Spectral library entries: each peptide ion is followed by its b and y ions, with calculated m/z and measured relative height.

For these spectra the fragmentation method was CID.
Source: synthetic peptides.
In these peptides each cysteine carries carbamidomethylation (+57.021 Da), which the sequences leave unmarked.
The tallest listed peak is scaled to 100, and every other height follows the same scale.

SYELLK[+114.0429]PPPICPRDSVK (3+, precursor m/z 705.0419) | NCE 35
251.103	4	b2
333.213	2	y3
380.145	5	b3
493.229	7	b4
536.284	3	y9^2
570.308	2	b9^2
584.811	5	y10^2
604.341	1	y5
606.313	9	b5
626.850	1	b10^2
633.337	100	y11^2
754.406	20	y12^2
755.392	16	b12^2
810.948	19	y13^2
848.451	25	b6
861.425	5	y7
867.490	14	y14^2
890.956	3	b14^2
932.011	13	y15^2
934.472	11	b15^2
974.509	2	y8
984.006	6	b16^2
1013.543	1	y16^2
1265.667	2	y11

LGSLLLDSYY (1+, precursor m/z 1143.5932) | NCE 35
345.145	1	y2
371.229	5	b4
484.313	15	b5
547.203	2	y4
597.397	19	b6
660.288	12	y5
712.424	37	b7
773.372	12	y6
799.456	30	b8
886.456	4	y7
962.519	100	b9
973.488	1	y8

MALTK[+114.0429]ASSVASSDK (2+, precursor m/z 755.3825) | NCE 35
262.140	4	y2
316.169	8	b3
349.172	10	y3
417.217	8	b4
436.204	22	y4
502.266	2	b9^2
507.241	36	y5
547.278	15	y10^2
581.300	2	b11^2
597.802	69	y11^2
606.309	15	y6
624.816	3	b12^2
654.344	84	y12^2
659.354	34	b5
682.330	1	b13^2
689.862	15	y13^2
693.341	28	y7
730.392	32	b6
780.373	69	y8
817.424	12	b7
851.411	100	y9
904.456	6	b8
1003.524	20	b9
1074.561	15	b10
1093.548	38	y10
1161.593	8	b11
1194.596	27	y11
1248.625	4	b12
1307.680	4	y12
1363.652	5	b13

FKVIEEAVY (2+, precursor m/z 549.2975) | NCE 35
182.081	41	y1
276.171	4	b2
281.150	5	y2
352.187	2	y3
409.226	6	b7^2
458.761	35	b8^2
481.229	5	y4
488.323	14	b4
610.272	9	y5
617.366	9	b5
723.356	1	y6
746.408	7	b6
817.445	21	b7
822.424	4	y7
916.514	100	b8

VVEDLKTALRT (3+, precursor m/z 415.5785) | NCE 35
199.144	16	b2
281.171	1	y5^2
328.187	1	b3
342.700	1	b6^2
389.251	2	y3
393.224	5	b7^2
401.761	26	y7^2
443.214	9	b4
459.274	6	y8^2
460.288	2	y4
523.796	100	y9^2
556.298	1	b5
561.336	5	y5
573.330	26	y10^2

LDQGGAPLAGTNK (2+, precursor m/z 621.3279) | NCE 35
229.118	4	b2
261.156	4	y2
350.703	5	y7^2
357.177	10	b3
362.203	3	y3
414.198	5	b4
419.225	17	y4
471.220	3	b5
490.262	18	y5
507.272	58	y11^2
542.257	31	b6
564.786	10	y12^2
603.346	5	y6
700.399	100	y7
752.394	11	b8
771.436	11	y8
823.431	11	b9
828.457	21	y9
880.452	2	b10
885.479	47	y10
981.500	4	b11
1013.537	4	y11
1095.543	2	b12